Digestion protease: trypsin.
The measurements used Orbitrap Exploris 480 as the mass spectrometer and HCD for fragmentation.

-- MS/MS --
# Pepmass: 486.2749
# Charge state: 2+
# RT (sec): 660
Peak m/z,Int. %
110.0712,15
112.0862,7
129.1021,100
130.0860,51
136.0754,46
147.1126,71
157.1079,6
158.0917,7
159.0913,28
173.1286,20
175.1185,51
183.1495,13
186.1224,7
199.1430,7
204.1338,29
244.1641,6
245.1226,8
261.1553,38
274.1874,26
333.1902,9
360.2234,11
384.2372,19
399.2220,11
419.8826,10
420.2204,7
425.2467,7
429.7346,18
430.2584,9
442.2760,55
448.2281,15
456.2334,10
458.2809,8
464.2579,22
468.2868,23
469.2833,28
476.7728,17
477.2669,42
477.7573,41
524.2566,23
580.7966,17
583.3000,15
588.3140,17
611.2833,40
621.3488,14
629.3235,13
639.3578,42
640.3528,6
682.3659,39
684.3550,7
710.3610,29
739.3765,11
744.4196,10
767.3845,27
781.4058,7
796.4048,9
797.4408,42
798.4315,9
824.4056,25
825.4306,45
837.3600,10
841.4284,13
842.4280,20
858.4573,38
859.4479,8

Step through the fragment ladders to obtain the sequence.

Precursor m/z = 486.2749, charge = 2+, neutral mass = 970.535 Da.

y-ion ladder, read starting at the C-terminus, from H2O plus a proton (19.018):
y1 147.1126: +128.0948 = K
y2 333.1902: +186.0776 = W
y? 588.3140: +255.1238 = unidentified residues
y? 744.4196: +156.1056 = R
y? 858.4573: +114.0377 = N
Beyond the last y ion, up to the whole peptide (MH+): 113.09 = L/I

Series: b; read from: N-terminus; start: a proton (1.007):
b? 384.2372: +383.2299 = unidentified residues
b? 639.3578: +255.1206 = unidentified residues
b? 825.4306: +186.0728 = W
From: last b ion; to: whole peptide (MH+ - H2O); difference: 128.10 = K

These steps get as far as LNR[255.1206 Da]WK, leaving the gaps open. Each L may be isoleucine.

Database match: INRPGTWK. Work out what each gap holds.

Gap 255.1206 -> PGT (255.122)
Total: 970.535 Da calculated, 970.535 Da from the precursor.

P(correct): 99%
Annotation: imm. R-NH3 = 112.0862, y1-H2O = 129.1021, y1-NH3 = 130.0860, y1 = 147.1126, imm. W = 159.0913, y2 = 333.1902, b3 = 384.2372, y7++ = 429.7346, b4-NH3 = 464.2579, precursor-H2O++ = 477.2669, precursor-NH3++ = 477.7573, y5 = 588.3140, b6-H2O = 621.3488, b6 = 639.3578, y6 = 744.4196, a7 = 797.4408, b7 = 825.4306, y7-NH3 = 841.4284, y7 = 858.4573